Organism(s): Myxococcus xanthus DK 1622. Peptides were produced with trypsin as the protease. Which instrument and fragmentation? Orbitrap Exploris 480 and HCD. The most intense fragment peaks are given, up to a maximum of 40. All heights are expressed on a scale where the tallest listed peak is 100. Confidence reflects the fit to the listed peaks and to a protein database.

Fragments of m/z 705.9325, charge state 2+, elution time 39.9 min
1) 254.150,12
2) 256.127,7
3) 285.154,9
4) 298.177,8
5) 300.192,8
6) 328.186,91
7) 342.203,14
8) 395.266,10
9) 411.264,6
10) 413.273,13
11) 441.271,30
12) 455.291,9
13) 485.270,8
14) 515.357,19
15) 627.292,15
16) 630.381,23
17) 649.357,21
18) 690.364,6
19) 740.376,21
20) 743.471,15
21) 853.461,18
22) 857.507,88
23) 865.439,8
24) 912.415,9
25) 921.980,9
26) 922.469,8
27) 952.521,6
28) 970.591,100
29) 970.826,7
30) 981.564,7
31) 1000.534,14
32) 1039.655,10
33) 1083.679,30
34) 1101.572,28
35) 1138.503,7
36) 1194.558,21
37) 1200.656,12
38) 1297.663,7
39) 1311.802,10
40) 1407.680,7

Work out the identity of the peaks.
515.357 y5, 630.381 y6, 743.471 y7, 857.507 y8, 970.591 y9, 1083.679 y10, 1311.802 y12, 328.186 b3, 441.271 b4, 300.192 a3, 413.273 a4, 342.203 internal DLL

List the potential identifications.
VDLLINLDGLVVK
Chance of being right: 99%
Next best: nothing close

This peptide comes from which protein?
Uncharacterized protein (MXAN_0159, Q1DFY1), residues 49 to 61.

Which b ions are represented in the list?
b3 and b4.